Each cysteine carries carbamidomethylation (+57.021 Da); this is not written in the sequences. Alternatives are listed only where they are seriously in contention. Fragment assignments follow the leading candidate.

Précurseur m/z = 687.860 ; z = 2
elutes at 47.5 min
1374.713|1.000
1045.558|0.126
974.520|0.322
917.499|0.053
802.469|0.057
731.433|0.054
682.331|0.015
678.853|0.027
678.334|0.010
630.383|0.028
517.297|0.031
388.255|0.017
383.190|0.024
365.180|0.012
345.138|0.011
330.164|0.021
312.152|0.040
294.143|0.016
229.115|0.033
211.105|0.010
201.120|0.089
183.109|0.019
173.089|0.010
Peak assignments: y3+ +QIK at 388.255; y4+ +E at 517.297; y5+ +L at 630.383; y6+ +T at 731.433; y7+ +A at 802.469; y8+ +D at 917.499; y9+ +G at 974.520; y10+ +A at 1045.558; b2+ +EV at 229.115; b3+ +T at 330.164; b2-H2O+ at 211.105; b3-H2O+ at 312.152; b4-H2O+ at 383.190; a2+ at 201.120; prec-H2O++ at 678.853; prec+ at 1374.713; internal-TAGD at 345.138
Rank 1: EVTAGDATLEQIK
Match probability: 99%
Modifications: none; Formula: C58H99N15O23; Calculated mass: 1373.7038 Da; Matched intensity: 96%; Bond coverage: 9 of 12; Measured neutral mass: 1373.705 Da; Stretches of unproven order: E1-V2, Q11-K13

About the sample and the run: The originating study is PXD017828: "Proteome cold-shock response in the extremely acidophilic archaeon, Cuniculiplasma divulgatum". Derived from Cuniculiplasma divulgatum. Sample details: strain: S5 (JCM 30642T); material: cells; medium: modified DSMZ medium 88. enzyme=trypsin.